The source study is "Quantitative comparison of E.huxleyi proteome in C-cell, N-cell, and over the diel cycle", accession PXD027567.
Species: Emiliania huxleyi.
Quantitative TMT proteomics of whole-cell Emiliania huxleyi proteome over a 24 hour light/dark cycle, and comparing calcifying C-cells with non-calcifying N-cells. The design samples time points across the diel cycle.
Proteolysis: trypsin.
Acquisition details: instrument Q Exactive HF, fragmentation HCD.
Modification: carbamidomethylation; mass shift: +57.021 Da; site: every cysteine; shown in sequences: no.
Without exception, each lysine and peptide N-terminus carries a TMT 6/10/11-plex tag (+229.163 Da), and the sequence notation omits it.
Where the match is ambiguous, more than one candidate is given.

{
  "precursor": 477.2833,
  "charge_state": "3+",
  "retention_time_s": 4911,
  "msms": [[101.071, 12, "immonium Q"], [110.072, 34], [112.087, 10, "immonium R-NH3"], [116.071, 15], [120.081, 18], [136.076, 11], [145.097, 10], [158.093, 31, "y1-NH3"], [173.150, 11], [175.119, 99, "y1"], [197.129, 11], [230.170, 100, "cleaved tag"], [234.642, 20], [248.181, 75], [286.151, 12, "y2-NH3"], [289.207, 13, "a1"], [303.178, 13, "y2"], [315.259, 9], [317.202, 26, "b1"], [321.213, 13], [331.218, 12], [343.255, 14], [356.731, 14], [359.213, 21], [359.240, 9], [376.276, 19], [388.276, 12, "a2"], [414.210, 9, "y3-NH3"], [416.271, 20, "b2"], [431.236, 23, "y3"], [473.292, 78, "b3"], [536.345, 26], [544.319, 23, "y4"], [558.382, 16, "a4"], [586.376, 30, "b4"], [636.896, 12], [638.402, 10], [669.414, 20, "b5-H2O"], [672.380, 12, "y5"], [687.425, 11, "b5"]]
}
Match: SVGLTAQLQQR
Estimated confidence: 99%
Also possible: none found
Mods: only the fixed ones
Chemical formula: C58[13C]4H109N18[15N]O19
Error: +2.0 ppm
Cleavages seen: 10 of 10
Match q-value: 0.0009
Order not shown by the fragments: none